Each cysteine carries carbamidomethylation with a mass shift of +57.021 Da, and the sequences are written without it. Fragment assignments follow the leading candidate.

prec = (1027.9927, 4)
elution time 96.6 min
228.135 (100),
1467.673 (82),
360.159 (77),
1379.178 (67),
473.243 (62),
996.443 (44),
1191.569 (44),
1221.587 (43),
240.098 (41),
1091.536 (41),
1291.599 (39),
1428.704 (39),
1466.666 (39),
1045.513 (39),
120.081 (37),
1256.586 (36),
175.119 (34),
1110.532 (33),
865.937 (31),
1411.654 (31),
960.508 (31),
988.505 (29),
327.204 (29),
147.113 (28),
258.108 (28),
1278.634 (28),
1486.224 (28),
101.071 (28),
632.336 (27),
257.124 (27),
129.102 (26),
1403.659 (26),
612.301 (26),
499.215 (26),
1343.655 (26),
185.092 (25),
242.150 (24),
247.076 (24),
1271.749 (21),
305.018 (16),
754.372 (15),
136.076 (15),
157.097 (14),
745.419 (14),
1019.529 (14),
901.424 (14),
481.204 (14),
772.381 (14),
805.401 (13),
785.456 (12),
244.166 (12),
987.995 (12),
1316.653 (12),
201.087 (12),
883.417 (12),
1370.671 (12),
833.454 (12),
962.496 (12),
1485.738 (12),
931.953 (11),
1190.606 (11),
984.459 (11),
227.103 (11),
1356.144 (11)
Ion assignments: 175.119 y1, 632.336 y5, 745.419 y6, 960.508 y8, 865.937 y15 2+, 987.995 y17 2+, 1045.513 y18 2+, 1191.569 y20 2+, 1291.599 y22 2+, 258.108 b2, 772.381 b8, 901.424 b9, 240.098 b2-H2O, 499.215 b5-H2O, 612.301 b6-H2O, 754.372 b8-H2O, 883.417 b9-H2O, 242.150 int. GLA, 360.159 int. DLM, 101.071 imm Q, 136.076 imm Y, 988.505 y17 2+ isotope
Rank 1: EQTTGLAAELQQQQAEYEDLMGQKDDLNSQLQESLR picked at isotope +1 90%
Modifications: none
Theoretical neutral mass: 4106.9339 Da
Share of listed intensity explained: 35%
Bonds covered: 12 of 35
Taxon: Homo sapiens
Measured neutral mass: 4107.942 Da (M+1 peak)

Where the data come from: The analysed material came from Homo sapiens. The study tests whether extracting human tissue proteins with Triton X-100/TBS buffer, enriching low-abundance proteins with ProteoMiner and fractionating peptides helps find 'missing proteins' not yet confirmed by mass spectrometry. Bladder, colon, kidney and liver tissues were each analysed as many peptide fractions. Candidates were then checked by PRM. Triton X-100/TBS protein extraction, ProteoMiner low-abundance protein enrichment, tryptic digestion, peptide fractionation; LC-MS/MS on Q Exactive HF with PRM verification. The protein sample was treated with trypsin for digestion. Acquired with HCD fragmentation.